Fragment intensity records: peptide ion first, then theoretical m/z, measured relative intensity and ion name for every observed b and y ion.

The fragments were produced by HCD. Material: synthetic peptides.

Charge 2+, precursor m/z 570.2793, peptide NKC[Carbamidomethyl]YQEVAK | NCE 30
147.113 290 y1
218.150 260 y2
243.145 200 b2
317.218 120 y3
403.176 150 b3
412.174 20 b6(2+)
446.261 80 y4
513.258 310 y8(2+)
566.239 20 b4
574.320 60 y5
737.383 400 y6
823.340 80 b6
897.413 999 y7
922.409 70 b7
993.446 40 b8

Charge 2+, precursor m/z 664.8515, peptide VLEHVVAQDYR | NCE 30
175.119 91 y1
213.160 136 b2
338.182 999 y2
479.261 318 b4
494.254 454 y8(2+)
558.775 227 y9(2+)
578.330 363 b5
581.268 91 y4
615.317 182 y10(2+)
652.305 363 y5
677.398 136 b6
748.435 45 b7
751.373 818 y6
850.442 590 y7
987.501 227 y8
991.521 272 b9
1116.543 182 y9

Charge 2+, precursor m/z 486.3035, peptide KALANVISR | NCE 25
175.119 60 y1
200.139 160 b2
262.151 60 y2
313.223 100 b3
375.235 100 y3
384.261 80 b4
386.737 20 y7(2+)
474.303 90 y4
588.346 260 y5
597.372 40 b6
659.383 470 y6
710.456 30 b7
772.468 819 y7
797.488 20 b8
843.505 999 y8

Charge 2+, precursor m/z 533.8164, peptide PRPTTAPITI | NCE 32
132.102 160 y1
233.150 679 y2
254.161 100 b2
312.677 120 b6(2+)
361.203 539 b7(2+)
417.745 40 b8(2+)
443.286 70 y4
468.269 100 b9(2+)
553.309 70 b5
624.346 999 b6
721.399 30 b7
834.483 739 b8
935.531 70 b9

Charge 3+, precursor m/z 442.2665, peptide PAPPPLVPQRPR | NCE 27
169.097 197 b2
175.119 14 y1
266.150 14 b3
327.196 28 y5(2+)
481.798 549 y8(2+)
530.325 802 y9(2+)
578.851 999 y10(2+)
614.370 211 y11(2+)
653.384 70 y5
962.589 28 y8
1059.642 14 y9

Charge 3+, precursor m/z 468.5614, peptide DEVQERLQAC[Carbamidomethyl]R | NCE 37
175.119 200 y1
245.077 470 b2
335.150 50 y2
344.145 20 b3
402.219 220 y6(2+)
406.187 160 y3
466.740 330 y7(2+)
530.769 939 y8(2+)
534.245 130 y4
580.304 999 y9(2+)
644.825 40 y10(2+)
647.329 130 y5

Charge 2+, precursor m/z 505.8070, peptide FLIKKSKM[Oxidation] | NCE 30
166.053 410 y1
261.160 949 b2
294.148 80 y2
319.189 80 y5(2+)
374.244 100 b3
375.731 759 y6(2+)
381.180 180 y3
423.284 370 b7(2+)
432.273 599 y7(2+)
509.275 400 y4
630.434 90 b5
637.370 679 y5
717.466 80 b6
750.454 999 y6
845.561 140 b7
863.538 120 y7

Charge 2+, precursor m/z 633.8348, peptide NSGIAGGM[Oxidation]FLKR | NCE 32
175.119 180 y1
202.082 909 b2
259.104 879 b3
303.214 70 y2
372.188 180 b4
412.726 70 y7(2+)
416.298 40 y3
443.225 50 b5
448.245 220 y8(2+)
504.787 70 y9(2+)
533.297 150 y10(2+)
563.366 60 y4
576.813 140 y11(2+)
710.402 30 y5
767.423 100 y6
824.445 569 y7
895.482 999 y8
1008.566 90 y9
1065.587 140 y10
1152.619 10 y11

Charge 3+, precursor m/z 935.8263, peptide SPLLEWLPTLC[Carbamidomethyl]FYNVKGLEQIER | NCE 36
175.119 440 y1
185.092 519 b2
298.176 999 b3
304.162 140 y2
411.260 270 b4
417.246 40 y3
540.303 130 b5
545.304 240 y4
674.347 140 y5
748.399 30 y12(2+)
787.431 100 y6
828.414 140 y13(2+)
844.452 799 y7
884.956 120 y14(2+)
935.480 40 y15(2+)
972.547 619 y8
984.006 480 y16(2+)
1040.548 50 y17(2+)
1071.616 270 y9
1185.659 470 y10
1348.722 390 y11
1495.790 240 y12
1655.821 220 y13
1869.953 40 y15
1967.005 120 y16

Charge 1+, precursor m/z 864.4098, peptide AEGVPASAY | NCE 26
182.081 10 y1
201.087 20 b2
258.108 40 b3
340.150 30 y3
357.177 50 b4
454.230 10 b5
508.240 999 y5
525.267 40 b6
607.309 10 y6
612.299 40 b7
683.336 60 b8